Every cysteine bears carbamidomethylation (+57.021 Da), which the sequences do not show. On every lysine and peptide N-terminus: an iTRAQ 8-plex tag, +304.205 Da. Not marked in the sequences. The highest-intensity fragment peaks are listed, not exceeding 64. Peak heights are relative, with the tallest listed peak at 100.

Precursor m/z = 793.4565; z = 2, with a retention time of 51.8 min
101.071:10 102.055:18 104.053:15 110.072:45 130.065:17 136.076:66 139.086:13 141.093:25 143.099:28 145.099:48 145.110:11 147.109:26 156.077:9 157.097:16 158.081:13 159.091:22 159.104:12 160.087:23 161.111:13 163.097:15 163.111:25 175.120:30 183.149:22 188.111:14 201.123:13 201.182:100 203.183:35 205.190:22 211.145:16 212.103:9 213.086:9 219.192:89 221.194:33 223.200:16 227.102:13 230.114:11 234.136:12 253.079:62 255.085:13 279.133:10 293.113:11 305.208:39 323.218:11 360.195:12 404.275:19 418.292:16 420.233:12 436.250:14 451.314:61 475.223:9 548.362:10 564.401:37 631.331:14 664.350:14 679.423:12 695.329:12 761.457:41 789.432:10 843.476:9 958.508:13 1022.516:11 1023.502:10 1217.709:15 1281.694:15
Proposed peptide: M(ox)QDLVDKL
How sure: less likely, 20%
Runners-up: LNEVM(ox)DLK [less likely, 15%]; anything else [more likely than not, 65%]
Another sequence also explains some of the peaks.
Neutral mass: 1584.898 Da
Labelled peaks (top candidate): 101.071 immonium Q | 104.053 immonium M | 564.401 y2 | 631.331 b3-CH4SO | 679.423 y3 | 695.329 b3 | 761.457 y4-NH3 | 1022.516 b6

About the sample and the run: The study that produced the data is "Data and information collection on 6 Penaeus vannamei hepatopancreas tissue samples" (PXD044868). In terms of species, the sample is from Penaeus vannamei. Conditions of this sample: material: hepatopancreas; treatment: white spot syndrome virus infection; time: 12 h post infection. The digesting enzyme was trypsin. What were the spectra measured on? Q Exactive HF.